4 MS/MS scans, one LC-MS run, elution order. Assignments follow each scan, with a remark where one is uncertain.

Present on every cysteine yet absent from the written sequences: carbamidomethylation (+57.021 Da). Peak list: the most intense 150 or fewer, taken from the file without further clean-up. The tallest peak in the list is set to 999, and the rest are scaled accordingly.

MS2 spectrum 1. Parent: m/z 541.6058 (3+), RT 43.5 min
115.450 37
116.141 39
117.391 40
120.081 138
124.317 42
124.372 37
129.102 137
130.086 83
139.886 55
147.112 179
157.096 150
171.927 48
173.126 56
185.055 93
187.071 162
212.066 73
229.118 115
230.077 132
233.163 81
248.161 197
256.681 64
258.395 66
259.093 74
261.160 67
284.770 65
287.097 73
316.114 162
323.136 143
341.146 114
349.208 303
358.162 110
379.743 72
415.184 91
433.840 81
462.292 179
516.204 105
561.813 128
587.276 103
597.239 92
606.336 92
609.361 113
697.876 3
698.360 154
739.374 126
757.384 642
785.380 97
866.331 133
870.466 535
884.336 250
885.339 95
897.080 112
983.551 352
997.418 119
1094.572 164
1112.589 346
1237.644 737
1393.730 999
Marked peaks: 147.112 y1; 248.161 y2; 349.208 y3; 462.292 y4; 609.361 y5; 561.813 y9++; 1237.644 y10; 1393.730 y12; 230.077 b2; 287.097 b3; 129.102 y1-H2O; 130.086 y1-NH3; 212.066 b2-H2O; 884.336 b8-NH3; 997.418 b9-NH3; 157.096 int(GV); 229.118 int(DL); 233.163 int(LF-CO); 261.160 int(LF); 358.162 int(EDL); 516.204 int(DRED); 120.081 F immonium; 885.339 b8-NH3 isotope
Top candidate: DNGVDREDLFITTK, 99%

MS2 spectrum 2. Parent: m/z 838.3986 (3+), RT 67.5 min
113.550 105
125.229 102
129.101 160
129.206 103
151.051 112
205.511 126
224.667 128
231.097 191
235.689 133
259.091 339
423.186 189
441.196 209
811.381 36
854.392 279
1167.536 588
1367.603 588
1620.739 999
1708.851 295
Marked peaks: 1167.536 y9; 1367.603 y11; 1620.739 y14; 854.392 y15++; 259.091 b2; 129.101 y1-H2O; 441.196 b4-H2O; 231.097 a2
Top candidate: EELSLAYSPGVAEPCKDIYEDK, 60%

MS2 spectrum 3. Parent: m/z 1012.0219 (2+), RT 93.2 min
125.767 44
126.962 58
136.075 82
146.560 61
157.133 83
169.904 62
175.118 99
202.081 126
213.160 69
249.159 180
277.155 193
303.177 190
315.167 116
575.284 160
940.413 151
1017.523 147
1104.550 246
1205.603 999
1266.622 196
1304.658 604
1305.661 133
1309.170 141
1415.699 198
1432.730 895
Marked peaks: 175.118 y1; 575.284 y5; 1017.523 y9; 1104.550 y10; 1205.603 y11; 1304.658 y12; 1432.730 y13; 277.155 b2; 1415.699 y13-NH3; 249.159 a2; 202.081 int(SN); 315.167 int(ISN); 136.075 Y immonium; 1305.661 y12 isotope
Top candidate: YISNIQVTSSEILGVEDR, 90%

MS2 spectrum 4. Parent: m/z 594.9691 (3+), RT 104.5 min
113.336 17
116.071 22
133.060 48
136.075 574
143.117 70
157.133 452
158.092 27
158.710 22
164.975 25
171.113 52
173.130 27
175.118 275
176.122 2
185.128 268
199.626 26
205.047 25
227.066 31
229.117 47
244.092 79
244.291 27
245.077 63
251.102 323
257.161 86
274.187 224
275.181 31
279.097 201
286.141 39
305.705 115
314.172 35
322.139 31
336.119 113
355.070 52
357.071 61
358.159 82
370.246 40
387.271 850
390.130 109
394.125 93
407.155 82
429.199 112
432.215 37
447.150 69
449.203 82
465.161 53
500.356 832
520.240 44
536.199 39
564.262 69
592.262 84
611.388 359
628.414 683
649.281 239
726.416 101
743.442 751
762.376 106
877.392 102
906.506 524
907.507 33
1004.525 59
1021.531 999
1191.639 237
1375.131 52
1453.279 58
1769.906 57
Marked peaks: 175.118 y1; 274.187 y2; 387.271 y3; 500.356 y4; 628.414 y5; 743.442 y6; 906.506 y7; 1021.531 y8; 1191.639 y10; 185.128 b2; 314.172 b3; 429.199 b4; 592.262 b5; 649.281 b6; 877.392 b8; 158.092 y1-NH3; 257.161 y2-NH3; 370.246 y3-NH3; 611.388 y5-NH3; 726.416 y6-NH3; 157.133 a2; 143.117 int(GI-CO); 171.113 int(GI); 227.066 int(ED-H2O); 229.117 int(ID); 244.092 int(DQ); 245.077 int(ED); 251.102 int(DY-CO); 279.097 int(DY); 286.141 int(GID); 336.119 int(DYG); 358.159 int(LED); 394.125 int(DYD); 407.155 int(YDQ); 449.203 int(DYGI); 465.161 int(EDYG); 520.240 int(YDQI); 136.075 Y immonium; 176.122 y1 isotope; 907.507 y7 isotope
Top candidate: ALEDYGIDYDQIIVR, 99%

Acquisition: The sample originates from Staphylococcus aureus. The peptides result from digestion with trypsin. Acquired on Orbitrap Fusion Lumos.